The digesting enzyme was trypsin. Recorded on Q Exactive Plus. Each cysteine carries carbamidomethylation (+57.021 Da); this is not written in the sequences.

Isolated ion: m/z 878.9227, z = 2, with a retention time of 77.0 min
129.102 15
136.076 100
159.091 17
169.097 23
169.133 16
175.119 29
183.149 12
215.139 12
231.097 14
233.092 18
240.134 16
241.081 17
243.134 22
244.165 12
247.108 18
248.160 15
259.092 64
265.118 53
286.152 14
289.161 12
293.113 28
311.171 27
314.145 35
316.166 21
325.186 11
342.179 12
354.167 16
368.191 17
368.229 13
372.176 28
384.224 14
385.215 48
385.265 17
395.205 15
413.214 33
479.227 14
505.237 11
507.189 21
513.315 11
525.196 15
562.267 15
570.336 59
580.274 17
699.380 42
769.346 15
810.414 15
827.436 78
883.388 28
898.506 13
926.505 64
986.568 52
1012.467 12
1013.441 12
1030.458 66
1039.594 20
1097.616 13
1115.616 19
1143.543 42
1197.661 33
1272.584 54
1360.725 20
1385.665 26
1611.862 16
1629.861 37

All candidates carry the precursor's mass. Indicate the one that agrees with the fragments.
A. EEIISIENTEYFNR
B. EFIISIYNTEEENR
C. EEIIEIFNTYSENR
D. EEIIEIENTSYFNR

C = EEIIEIFNTYSENR.

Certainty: near certain, 99%
Ions assigned:
| m/z | ion |
|---|---|
| 175.119 | y1 |
| 289.161 | y2 |
| 505.237 | y4 |
| 769.346 | y6 |
| 883.388 | y7 |
| 1030.458 | y8 |
| 1143.543 | y9 |
| 1272.584 | y10 |
| 1385.665 | y11 |
| 259.092 | b2 |
| 372.176 | b3 |
| 241.081 | b2-H2O |
| 354.167 | b3-H2O |
| 231.097 | a2 |
| 136.076 | imm. Y |